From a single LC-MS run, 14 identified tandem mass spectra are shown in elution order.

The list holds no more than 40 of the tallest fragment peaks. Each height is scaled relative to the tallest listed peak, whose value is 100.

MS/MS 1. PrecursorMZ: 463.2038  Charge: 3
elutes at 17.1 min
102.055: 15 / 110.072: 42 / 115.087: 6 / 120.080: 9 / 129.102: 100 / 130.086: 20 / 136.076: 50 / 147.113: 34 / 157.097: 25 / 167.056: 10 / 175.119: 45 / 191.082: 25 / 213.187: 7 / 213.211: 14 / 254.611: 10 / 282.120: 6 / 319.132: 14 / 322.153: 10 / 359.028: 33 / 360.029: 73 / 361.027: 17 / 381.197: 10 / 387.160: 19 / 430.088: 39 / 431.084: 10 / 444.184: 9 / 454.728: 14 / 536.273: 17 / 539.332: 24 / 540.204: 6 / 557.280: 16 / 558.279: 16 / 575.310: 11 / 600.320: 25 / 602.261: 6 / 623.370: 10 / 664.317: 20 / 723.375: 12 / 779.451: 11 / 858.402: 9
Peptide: SPSGHEEPC(+57.02)M(+15.99)LK
Match probability: 90%
Calculated monoisotopic mass: 1386.5908 Da
Organism: Dreissena polymorpha
Measured neutral mass: 1386.590 Da
Matched peaks:
y(1)-H2O 129.102
Imm-H 110.072
y(1) 147.113
a(2) 157.097
y(5)-CH4SO 600.320
y(1)-NH3 130.086
y(5) 664.317
Imm-E 102.055
y(7)-CH4SO 858.402
y(10)++ 602.261

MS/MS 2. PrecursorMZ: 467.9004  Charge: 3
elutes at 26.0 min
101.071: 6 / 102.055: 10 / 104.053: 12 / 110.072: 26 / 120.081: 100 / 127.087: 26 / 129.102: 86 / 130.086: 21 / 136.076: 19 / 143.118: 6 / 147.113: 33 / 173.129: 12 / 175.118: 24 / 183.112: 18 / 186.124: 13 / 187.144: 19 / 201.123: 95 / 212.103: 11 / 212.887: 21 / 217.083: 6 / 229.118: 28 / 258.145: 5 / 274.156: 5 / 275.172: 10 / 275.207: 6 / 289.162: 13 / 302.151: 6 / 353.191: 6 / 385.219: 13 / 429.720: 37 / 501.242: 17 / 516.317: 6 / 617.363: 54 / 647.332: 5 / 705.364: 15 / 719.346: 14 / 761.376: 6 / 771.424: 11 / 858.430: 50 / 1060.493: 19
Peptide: IDISDPNNEEKK
Match probability: 99%
Calculated monoisotopic mass: 1400.6783 Da
Organism: Dreissena polymorpha
Measured neutral mass: 1400.679 Da
Matched peaks:
a(2) 201.123
y(1)-H2O 129.102
y(7) 858.430
y(7)++ 429.720
y(1) 147.113
b(2) 229.118
y(1)-NH3 130.086
y(9) 1060.493
Imm-E 102.055
y(2) 275.207
y(6) 761.376
y(4)-H2O++ 258.145
y(5) 647.332

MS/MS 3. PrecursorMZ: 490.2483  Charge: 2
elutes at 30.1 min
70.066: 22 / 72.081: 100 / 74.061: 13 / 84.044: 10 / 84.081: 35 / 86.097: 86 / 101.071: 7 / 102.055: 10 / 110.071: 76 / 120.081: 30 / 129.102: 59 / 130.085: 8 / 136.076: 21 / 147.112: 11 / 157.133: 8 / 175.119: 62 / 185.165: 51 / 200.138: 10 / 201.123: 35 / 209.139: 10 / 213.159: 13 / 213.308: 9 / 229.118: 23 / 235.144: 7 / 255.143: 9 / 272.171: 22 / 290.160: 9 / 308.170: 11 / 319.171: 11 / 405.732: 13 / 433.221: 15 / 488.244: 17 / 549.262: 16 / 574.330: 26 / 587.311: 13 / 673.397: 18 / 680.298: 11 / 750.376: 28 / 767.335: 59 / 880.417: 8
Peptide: VLSMTEGSR
Match probability: 99%
Calculated monoisotopic mass: 978.4804 Da
Measured neutral mass: 978.482 Da
Matched peaks:
Imm-V 72.081
Imm-L/I 86.097
y(1) 175.119
y(7) 767.335
a(2) 185.165
internal-LS 201.123
y(5) 549.262
b(2) 213.159
Imm-T 74.061
y(6) 680.298
y(3) 319.171
Imm-E 102.055
Imm-E-H2O 84.044
y(8) 880.417

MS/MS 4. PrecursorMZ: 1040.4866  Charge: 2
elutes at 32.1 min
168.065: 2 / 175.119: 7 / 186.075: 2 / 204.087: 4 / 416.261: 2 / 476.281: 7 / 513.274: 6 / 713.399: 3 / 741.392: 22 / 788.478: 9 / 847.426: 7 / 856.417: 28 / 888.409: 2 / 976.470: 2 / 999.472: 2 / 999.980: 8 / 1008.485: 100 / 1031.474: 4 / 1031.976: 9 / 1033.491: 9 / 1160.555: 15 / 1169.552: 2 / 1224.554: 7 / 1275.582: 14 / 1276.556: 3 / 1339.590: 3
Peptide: IQRDLDDTM(+15.99)EQNETLSR
Match probability: 90%
Calculated monoisotopic mass: 2078.9539 Da
Organism: Dreissena polymorpha
Measured neutral mass: 2078.959 Da
Matched peaks:
precursor-CH4SO++ 1008.485
b(7) 856.417
b(6) 741.392
y(10)-CH4SO 1160.555
y(11)-CH4SO 1275.582
precursor-NH3++ 1031.976
y(1) 175.119
y(7) 847.426
y(10) 1224.554
y(4) 476.281
b(4) 513.274
precursor-H2O++ 1031.474
y(11) 1339.590
a(6) 713.399
y(8) 976.470
b(10)-CH4SO 1169.552

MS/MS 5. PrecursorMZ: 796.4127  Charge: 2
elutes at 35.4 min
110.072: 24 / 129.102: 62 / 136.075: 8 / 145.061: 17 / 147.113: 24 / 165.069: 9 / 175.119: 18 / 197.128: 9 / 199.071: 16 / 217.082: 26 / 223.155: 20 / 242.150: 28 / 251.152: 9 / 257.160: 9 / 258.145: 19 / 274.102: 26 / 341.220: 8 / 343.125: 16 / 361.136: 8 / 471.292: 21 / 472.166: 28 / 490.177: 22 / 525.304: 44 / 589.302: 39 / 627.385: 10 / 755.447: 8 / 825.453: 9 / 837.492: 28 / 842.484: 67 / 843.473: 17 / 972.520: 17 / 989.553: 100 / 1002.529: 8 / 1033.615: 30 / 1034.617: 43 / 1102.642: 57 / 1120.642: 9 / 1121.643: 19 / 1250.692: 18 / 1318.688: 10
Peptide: SGESEIFSQRPVQK
Match probability: 90%
Calculated monoisotopic mass: 1590.8002 Da
Organism: Dreissena polymorpha
Measured neutral mass: 1590.811 Da
Matched peaks:
y(8) 989.553
y(7) 842.484
y(1)-H2O 129.102
y(9) 1102.642
b(5)-H2O 472.166
b(3) 274.102
internal-ES 217.082
y(1) 147.113
b(5) 490.177
y(4) 471.292
y(2)-NH3 258.145
y(8)-NH3 972.520
b(2) 145.061
internal-ES-H2O 199.071
b(4)-H2O 343.125
internal-PV 197.128
y(2)-H2O 257.160
y(7)-NH3 825.453
b(4) 361.136
y(6) 755.447
Apparently also in the isolation window: AAVVESPVPATPKPAR, 2+, precursor 795.46. Ions: y(1) 175.119, b(3) 242.150, b(4) 341.220, y(8) 837.492, y(10) 1033.615, y(11) 1120.642

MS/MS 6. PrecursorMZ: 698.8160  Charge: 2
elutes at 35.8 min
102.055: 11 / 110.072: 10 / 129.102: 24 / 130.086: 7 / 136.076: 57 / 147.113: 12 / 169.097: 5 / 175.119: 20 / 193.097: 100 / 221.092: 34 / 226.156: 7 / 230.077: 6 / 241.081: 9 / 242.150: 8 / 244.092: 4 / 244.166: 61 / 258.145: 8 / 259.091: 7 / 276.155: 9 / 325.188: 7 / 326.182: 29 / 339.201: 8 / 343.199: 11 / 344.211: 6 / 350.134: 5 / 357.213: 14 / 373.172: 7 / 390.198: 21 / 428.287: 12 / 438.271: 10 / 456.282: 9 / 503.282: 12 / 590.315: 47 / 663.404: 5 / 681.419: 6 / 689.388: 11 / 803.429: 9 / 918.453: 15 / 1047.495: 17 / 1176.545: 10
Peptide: GYEEDNVSLNEK
Match probability: 99%
Calculated monoisotopic mass: 1395.6154 Da
Organism: Dreissena polymorpha
Measured neutral mass: 1395.617 Da
Matched peaks:
a(2) 193.097
Imm-Y 136.076
y(5) 590.315
b(2) 221.092
y(1)-H2O 129.102
y(3) 390.198
y(9) 1047.495
y(8) 918.453
y(4) 503.282
y(1) 147.113
y(6) 689.388
Imm-E 102.055
y(10) 1176.545
y(2) 276.155
y(7) 803.429
internal-EE-H2O 241.081
y(2)-H2O 258.145
internal-EE 259.091
y(1)-NH3 130.086
y(3)-NH3 373.172
internal-DN 230.077
b(3) 350.134
internal-NE 244.092

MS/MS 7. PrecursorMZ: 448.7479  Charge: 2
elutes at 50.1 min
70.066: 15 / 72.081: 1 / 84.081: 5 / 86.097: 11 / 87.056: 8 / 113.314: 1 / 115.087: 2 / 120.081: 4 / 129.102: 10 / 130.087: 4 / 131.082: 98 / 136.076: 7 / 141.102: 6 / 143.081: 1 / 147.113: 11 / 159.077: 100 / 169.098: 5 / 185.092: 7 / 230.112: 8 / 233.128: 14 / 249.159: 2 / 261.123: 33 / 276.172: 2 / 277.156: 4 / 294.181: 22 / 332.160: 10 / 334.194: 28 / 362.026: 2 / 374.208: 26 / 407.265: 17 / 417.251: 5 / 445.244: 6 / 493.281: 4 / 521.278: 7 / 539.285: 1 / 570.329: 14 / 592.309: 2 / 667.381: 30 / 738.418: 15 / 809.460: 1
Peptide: SAAPYLFK
Match probability: 99%
Calculated monoisotopic mass: 895.4804 Da
Organism: Dreissena polymorpha
Measured neutral mass: 895.481 Da
Matched peaks:
b(2) 159.077
a(2) 131.082
internal-PY 261.123
y(5) 667.381
y(5)++ 334.194
internal-PYL 374.208
y(2) 294.181
y(3) 407.265
y(6) 738.418
Imm-P 70.066
internal-PY-CO 233.128
y(4) 570.329
Imm-L/I 86.097
y(1) 147.113
y(1)-H2O 129.102
internal-APY 332.160
b(3) 230.112
Imm-Y 136.076
internal-PYLF 521.278
internal-AP-CO 141.102
internal-APYL 445.244
internal-AP 169.098
Imm-K-NH3 84.081
y(1)-NH3 130.087
y(2)-NH3 277.156
Imm-F 120.081
internal-AA-CO 115.087
y(2)-H2O 276.172
internal-AA 143.081
y(7) 809.460

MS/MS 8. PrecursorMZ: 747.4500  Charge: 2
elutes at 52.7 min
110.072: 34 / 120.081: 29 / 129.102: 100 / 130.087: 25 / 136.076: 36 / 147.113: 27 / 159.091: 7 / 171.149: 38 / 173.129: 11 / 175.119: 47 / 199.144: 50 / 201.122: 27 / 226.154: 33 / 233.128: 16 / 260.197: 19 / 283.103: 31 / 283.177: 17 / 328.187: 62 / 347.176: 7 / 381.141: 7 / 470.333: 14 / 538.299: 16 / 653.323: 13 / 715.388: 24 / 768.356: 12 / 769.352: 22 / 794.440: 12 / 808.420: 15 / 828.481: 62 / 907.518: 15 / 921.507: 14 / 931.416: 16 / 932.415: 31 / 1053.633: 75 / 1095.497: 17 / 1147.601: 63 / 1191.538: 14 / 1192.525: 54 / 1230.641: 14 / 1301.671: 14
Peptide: VVELPKPSSSPLLK
Match probability: 99%
Calculated monoisotopic mass: 1492.8865 Da
Organism: Dreissena polymorpha
Measured neutral mass: 1492.885 Da
Matched peaks:
y(1)-H2O 129.102
y(10) 1053.633
b(3) 328.187
y(8) 828.481
b(2) 199.144
a(2) 171.149
y(1) 147.113
y(1)-NH3 130.087
y(2) 260.197
y(4) 470.333

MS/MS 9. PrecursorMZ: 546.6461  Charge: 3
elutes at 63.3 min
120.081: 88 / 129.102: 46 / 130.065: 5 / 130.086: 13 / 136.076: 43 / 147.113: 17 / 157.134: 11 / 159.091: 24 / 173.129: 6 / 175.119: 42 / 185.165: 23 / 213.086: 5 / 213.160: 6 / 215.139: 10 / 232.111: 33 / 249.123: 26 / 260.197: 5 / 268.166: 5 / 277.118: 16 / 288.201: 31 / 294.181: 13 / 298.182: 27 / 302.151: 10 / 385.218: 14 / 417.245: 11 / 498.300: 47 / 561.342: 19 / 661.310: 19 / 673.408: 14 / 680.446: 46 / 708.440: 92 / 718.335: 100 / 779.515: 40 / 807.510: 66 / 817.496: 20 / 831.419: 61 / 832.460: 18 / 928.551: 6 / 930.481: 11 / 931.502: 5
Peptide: IRDIPIVIGDEEIR
Match probability: 99%
Calculated monoisotopic mass: 1636.9148 Da
Measured neutral mass: 1636.916 Da
Matched peaks:
y(6) 718.335
b(6) 708.440
b(7) 807.510
y(7) 831.419
b(4) 498.300
a(6) 680.446
y(1) 175.119
a(7) 779.515
y(2) 288.201
b(5)++ 298.182
internal-IV-CO 185.165
y(5) 661.310
b(3) 385.218
y(8) 930.481
y(3) 417.245
internal-IV 213.160

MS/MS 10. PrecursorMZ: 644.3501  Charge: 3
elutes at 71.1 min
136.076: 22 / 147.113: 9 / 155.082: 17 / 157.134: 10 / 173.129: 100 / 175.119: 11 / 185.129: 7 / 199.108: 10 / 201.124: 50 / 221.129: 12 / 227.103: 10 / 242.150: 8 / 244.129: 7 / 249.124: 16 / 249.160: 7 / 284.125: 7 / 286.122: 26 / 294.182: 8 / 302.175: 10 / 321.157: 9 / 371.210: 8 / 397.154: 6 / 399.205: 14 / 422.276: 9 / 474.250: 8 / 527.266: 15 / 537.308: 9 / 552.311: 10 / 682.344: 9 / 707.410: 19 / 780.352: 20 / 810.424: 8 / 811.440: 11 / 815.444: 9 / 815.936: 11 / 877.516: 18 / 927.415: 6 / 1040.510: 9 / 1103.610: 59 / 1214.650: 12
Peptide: SITPGMLQPEGLGLDKFK
Match probability: 99%
Calculated monoisotopic mass: 1930.0234 Da
Organism: Dreissena polymorpha
Measured neutral mass: 1930.028 Da
Matched peaks:
a(2) 173.129
y(10) 1103.610
b(2) 201.124
internal-PGM 286.122
y(6) 707.410
y(8) 877.516
internal-PG 155.082
internal-PGMLQ 527.266
internal-PGML 399.205
y(11)-NH3 1214.650
internal-PE 227.103
y(10)++ 552.311
internal-TP 199.108
b(3) 302.175
y(3) 422.276
y(15)++ 815.444
y(1) 147.113
y(4) 537.308
y(2) 294.182
internal-LQ 242.150
b(8)-H2O 810.424
internal-PEG 284.125
internal-DK 244.129

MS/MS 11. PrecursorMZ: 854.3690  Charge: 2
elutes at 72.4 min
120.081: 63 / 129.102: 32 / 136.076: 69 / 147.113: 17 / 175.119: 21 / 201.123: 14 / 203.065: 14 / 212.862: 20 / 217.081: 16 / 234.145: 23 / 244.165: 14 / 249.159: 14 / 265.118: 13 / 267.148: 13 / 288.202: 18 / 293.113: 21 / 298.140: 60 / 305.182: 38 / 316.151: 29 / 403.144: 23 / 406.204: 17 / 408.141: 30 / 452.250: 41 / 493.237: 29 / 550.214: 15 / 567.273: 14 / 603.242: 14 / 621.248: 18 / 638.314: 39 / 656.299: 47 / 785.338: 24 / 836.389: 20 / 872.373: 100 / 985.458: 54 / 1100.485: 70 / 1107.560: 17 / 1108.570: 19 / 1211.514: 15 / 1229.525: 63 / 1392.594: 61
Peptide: DSIYEDLSEYSSSGR
Match probability: 99%
Calculated monoisotopic mass: 1706.7271 Da
Measured neutral mass: 1706.723 Da
Matched peaks:
y(8) 872.373
y(10) 1100.485
Imm-Y 136.076
y(11) 1229.525
y(12) 1392.594
b(3)-H2O 298.140
y(9) 985.458
y(6) 656.299
internal-YED 408.141
y(5) 493.237
b(3) 316.151
y(7) 785.338
y(1) 175.119
internal-YE 293.113
y(4) 406.204
internal-SE 217.081
y(11)-H2O 1211.514
internal-SI 201.123
b(2) 203.065
internal-YE-CO 265.118

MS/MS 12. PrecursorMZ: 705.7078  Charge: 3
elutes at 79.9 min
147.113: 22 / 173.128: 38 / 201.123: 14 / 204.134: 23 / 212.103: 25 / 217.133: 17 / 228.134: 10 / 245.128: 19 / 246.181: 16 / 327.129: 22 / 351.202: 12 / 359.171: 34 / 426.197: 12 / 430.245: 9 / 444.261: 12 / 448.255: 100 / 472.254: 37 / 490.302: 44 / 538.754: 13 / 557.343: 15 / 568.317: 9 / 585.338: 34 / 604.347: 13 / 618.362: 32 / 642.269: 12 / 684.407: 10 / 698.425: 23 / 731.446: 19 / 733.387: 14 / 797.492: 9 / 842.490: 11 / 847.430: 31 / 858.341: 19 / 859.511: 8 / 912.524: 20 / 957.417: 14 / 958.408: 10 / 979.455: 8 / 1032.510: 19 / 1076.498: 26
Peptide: SLPNDVTDSEVVQLGIPFGK
Match probability: 90%
Calculated monoisotopic mass: 2114.0895 Da
Measured neutral mass: 2114.102 Da
Matched peaks:
y(4) 448.255
a(2) 173.128
y(6) 618.362
y(2) 204.134
internal-PND 327.129
y(1) 147.113
y(7) 731.446
b(2) 201.123
internal-PNDVTD 642.269
internal-PNDV 426.197
y(3) 351.202
y(4)-H2O 430.245
y(8) 859.511

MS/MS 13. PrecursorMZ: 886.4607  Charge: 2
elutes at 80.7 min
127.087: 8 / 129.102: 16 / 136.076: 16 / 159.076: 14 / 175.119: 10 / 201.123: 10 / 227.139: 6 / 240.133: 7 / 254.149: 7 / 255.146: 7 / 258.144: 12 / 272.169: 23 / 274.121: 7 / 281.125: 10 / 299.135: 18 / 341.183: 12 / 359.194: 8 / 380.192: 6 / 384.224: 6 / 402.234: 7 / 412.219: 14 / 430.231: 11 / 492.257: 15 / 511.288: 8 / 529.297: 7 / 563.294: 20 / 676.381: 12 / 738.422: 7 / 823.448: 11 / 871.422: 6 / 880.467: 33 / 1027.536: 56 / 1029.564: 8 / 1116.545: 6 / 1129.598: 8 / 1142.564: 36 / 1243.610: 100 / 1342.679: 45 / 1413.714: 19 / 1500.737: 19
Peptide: TGLSAVTDFGFIAGYPR
Match probability: 90%
Calculated monoisotopic mass: 1770.8941 Da
Organism: Dreissena polymorpha
Measured neutral mass: 1770.907 Da
Matched peaks:
y(11) 1243.610
y(9) 1027.536
y(12) 1342.679
y(10) 1142.564
y(8) 880.467
y(2) 272.169
y(5) 563.294
y(13) 1413.714
b(15) 1500.737
Imm-Y 136.076
y(4) 492.257
b(2) 159.076
b(5)-H2O 412.219
internal-GLS 258.144
y(6) 676.381
b(4)-H2O 341.183
y(7) 823.448
b(5) 430.231
internal-LS 201.123
y(1) 175.119
b(4) 359.194
b(6)-H2O 511.288
b(3)-H2O 254.149
y(2)-NH3 255.146
internal-GLS-H2O 240.133
a(5) 402.234
b(6) 529.297

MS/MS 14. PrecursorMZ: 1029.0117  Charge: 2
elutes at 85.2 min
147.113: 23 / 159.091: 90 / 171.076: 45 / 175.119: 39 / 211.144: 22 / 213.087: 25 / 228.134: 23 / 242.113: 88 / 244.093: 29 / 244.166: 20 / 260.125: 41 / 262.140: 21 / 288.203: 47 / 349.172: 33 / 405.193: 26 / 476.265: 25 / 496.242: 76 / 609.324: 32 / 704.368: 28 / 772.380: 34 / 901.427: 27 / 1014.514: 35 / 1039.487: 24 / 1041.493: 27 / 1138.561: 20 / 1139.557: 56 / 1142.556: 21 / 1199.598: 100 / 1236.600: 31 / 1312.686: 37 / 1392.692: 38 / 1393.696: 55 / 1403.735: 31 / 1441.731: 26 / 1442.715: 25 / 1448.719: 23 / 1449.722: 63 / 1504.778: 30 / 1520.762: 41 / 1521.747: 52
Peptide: STALNEELGQIEYIFSDK
Match probability: 99%
Calculated monoisotopic mass: 2056.0001 Da
Organism: Dreissena polymorpha
Measured neutral mass: 2056.009 Da
Matched peaks:
y(10) 1199.598
b(3)-H2O 242.113
y(4) 496.242
b(11)-NH3 1139.557
b(2)-H2O 171.076
b(3) 260.125
y(11) 1312.686
y(8) 1014.514
y(6) 772.380
y(3) 349.172
y(5) 609.324
internal-NE 244.093
y(7) 901.427
y(12) 1441.731
internal-LN 228.134
y(1) 147.113
y(9) 1142.556
y(2) 262.140
b(11)-H2O 1138.561

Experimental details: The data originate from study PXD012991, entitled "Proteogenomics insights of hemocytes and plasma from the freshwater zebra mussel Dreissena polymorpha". Material from Dreissena polymorpha was analysed. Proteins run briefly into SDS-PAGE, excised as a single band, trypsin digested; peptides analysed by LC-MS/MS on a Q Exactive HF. Peptides were generated by digestion with trypsin.